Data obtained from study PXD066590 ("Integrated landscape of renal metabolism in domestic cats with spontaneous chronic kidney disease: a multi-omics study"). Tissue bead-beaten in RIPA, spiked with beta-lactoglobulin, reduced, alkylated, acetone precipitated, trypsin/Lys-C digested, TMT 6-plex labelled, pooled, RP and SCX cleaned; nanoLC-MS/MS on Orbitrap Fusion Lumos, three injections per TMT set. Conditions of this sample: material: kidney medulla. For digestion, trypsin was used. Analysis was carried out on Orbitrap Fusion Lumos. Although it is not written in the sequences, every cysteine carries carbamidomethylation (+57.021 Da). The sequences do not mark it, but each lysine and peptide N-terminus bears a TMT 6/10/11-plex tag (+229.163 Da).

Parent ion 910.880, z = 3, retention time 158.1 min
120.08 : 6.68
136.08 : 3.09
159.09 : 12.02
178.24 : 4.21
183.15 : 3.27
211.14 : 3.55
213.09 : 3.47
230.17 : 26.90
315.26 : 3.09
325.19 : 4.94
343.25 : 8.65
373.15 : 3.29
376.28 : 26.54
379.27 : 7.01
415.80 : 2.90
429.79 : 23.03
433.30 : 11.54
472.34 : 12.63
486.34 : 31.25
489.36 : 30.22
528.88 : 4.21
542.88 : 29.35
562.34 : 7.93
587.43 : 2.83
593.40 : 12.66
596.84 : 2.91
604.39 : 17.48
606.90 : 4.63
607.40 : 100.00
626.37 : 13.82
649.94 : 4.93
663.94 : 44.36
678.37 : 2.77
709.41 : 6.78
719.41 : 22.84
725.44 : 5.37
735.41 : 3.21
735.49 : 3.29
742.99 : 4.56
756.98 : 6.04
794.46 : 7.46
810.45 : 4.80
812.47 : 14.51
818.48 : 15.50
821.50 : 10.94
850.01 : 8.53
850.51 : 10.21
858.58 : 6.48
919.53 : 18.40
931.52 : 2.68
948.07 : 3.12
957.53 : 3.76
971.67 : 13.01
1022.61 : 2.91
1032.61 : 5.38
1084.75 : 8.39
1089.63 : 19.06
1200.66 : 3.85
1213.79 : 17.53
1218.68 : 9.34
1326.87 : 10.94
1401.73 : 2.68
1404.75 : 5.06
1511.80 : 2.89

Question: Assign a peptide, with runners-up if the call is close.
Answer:
1. KGLTLIELWEGLTVDDIK	firm

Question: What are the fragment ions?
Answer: 607.40 is b7++ | 663.94 is b8++ | 486.34 is b5++ | 489.36 is y2+ | 542.88 is b6++ | 230.17 is tag ion | 376.28 is y1+ | 429.79 is b4++ | 719.41 is y4+ | 1089.63 is y8+ | 919.53 is y6+ | 1213.79 is b7+ | 604.39 is y3+ | 818.48 is y5+ | 971.67 is b5+ | 159.09 is W immonium | 821.50 is b10++ | 1326.87 is b8+ | 850.51 is b11++ isotope | 1218.68 is y9+ | 850.01 is b11++ | 1084.75 is b6+ | 379.27 is b3++ | 858.58 is b4+ | 756.98 is b9++ | 1032.61 is y7+ | 1404.75 is y10+ | 1200.66 is y9-H2O+ | 373.15 is int(WEG) | 948.07 is b13-H2O++ | 587.43 is b1+